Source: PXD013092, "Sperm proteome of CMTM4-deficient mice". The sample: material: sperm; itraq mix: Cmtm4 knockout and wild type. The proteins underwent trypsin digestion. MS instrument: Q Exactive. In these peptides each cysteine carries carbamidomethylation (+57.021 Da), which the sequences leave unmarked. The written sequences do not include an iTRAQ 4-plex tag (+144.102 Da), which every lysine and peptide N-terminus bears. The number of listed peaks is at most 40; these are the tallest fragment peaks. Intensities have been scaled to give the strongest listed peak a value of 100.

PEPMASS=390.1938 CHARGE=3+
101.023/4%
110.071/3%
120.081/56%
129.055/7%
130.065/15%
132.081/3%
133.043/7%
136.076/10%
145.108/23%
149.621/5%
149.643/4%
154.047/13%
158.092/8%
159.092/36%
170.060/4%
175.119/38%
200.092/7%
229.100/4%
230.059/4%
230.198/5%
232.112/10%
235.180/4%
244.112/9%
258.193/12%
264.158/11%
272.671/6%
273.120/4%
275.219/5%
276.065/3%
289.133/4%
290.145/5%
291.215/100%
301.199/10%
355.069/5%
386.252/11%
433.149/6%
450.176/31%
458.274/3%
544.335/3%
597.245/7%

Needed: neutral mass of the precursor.
Neutral mass: 1167.560 Da; formula: (m/z − 1.00728) × 3.

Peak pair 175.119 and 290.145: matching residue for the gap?
The step is 115.026; aspartate (D) has residue mass 115.027 and matches it.

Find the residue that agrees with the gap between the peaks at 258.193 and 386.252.
The gap is 128.059, which matches glutamine (Q), residue mass 128.059.

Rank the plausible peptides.
LQWFCDR, high

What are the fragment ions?
F immonium: 120.08
y1: 175.12
W immonium: 159.09
y3: 450.18
cleaved tag: 145.11
b1: 258.19
b2: 386.25
y1-NH3: 158.09
C(cam) immonium: 133.04
y4: 597.25
y3-NH3: 433.15
a1: 230.20
y2: 290.15
y2-NH3: 273.12
internal-CD: 276.07
a3: 544.34

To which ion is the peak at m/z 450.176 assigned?
m/z 450.176 is assigned as y3, that is, the last 3 residues (CDR), charge 1+.